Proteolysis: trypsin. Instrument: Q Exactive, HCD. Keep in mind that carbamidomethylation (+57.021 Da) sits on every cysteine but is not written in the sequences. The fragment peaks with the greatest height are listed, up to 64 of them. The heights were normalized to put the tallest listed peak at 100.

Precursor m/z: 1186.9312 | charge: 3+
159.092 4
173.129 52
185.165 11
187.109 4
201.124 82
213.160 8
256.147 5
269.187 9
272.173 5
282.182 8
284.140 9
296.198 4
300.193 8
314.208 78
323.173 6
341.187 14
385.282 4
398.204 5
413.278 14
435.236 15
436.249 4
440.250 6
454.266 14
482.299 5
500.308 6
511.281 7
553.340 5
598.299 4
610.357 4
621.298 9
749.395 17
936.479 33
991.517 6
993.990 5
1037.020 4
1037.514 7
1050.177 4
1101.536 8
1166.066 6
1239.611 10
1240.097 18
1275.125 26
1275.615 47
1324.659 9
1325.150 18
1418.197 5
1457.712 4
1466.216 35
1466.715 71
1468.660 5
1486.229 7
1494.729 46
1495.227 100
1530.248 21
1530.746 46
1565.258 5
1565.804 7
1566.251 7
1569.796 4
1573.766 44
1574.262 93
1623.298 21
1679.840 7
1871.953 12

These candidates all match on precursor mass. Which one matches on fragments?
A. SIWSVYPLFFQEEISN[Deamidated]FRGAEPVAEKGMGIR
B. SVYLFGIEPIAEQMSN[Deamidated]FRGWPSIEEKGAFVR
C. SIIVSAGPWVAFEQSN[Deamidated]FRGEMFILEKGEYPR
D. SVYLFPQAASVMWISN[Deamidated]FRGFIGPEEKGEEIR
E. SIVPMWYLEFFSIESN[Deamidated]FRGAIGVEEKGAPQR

C. Matching b and y ions: 2 for A, 2 for B, 24 for C, 1 for D and 3 for E.

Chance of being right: 95%
Lower-ranked matches: SIIVSAGPWVAFEQ[Deamidated]SNFRGEMFILEKGEYPR (confidence 5%)
Fragment annotation under the best match:
y25^2+ isotope 1495.227
y27^2+ isotope 1574.262
b2 201.124
b3 314.208
y24^2+ isotope 1466.715
a2 173.129
b23-18^2+ 1275.615
y26^2+ isotope 1530.746
y25^2+ 1494.729
y27^2+ 1573.766
y24^2+ 1466.216
y15^2+ 936.479
y21^2+ 1275.125
y28^2+ 1623.298
y26^2+ 1530.248
y22^2+ isotope 1325.150
y6 749.395
y3 435.236
b4 413.278
y15 1871.953
internal-IV-28 185.165
y20^2+ 1239.611
y22^2+ 1324.659
y5 621.298
internal-PW 284.140
internal-IV 213.160
y18^2+ 1101.536
internal-IVS-18 282.182
internal-IVS 300.193
y25-17^2+ 1486.229
y29^2+ 1679.840
y17^2+ 1037.514
b5 500.308
y8 991.517
y19^2+ 1166.066
b6-18 553.340
y2 272.173
y27-17^2+ 1565.258
b5-18 482.299
internal-PW-28 256.147
y16^2+ 993.990
a4 385.282
internal-VS 187.109
b7-18 610.357
b3-18 296.198
y24-17^2+ 1457.712
W immonium 159.092